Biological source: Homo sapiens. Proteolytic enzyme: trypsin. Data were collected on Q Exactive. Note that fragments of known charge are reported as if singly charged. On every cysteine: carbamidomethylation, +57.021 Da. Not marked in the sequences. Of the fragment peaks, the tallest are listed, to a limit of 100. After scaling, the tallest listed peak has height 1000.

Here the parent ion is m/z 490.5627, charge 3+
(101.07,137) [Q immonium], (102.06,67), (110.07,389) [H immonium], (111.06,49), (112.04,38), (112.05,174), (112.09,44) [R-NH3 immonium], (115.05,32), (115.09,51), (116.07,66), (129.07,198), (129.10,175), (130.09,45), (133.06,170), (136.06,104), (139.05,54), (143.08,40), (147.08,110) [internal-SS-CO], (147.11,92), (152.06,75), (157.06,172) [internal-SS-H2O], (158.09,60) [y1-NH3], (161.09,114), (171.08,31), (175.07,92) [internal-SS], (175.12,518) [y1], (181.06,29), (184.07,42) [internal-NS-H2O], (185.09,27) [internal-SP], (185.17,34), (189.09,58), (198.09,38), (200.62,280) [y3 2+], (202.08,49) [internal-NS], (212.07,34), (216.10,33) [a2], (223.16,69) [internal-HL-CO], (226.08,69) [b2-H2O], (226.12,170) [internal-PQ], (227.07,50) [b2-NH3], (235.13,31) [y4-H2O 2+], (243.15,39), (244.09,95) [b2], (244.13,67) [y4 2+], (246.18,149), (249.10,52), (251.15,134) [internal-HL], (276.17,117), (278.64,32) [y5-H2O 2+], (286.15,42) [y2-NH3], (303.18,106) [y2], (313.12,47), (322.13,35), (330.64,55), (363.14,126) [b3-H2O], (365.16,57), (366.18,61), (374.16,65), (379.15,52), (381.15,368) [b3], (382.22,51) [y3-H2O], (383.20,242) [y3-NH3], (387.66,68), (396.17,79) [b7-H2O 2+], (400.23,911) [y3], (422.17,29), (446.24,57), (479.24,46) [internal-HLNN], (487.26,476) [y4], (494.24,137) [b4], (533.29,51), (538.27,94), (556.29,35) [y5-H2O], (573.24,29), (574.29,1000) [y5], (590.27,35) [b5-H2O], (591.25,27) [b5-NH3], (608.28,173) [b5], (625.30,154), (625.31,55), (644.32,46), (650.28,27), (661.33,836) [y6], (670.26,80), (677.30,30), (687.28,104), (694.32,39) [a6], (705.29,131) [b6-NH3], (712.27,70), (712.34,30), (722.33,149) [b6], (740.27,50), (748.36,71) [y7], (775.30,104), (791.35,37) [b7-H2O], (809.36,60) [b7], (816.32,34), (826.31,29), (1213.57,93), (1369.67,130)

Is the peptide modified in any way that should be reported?
Modifications to report: none.

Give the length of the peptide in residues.
It contains 13 residues.

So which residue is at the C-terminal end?
R, that is, arginine.

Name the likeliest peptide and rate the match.
DQHLNNSSSSPQR (near certain, 99%)

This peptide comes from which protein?
Pericentriolar material 1 protein (PCM1, Q15154), residues 422 to 434.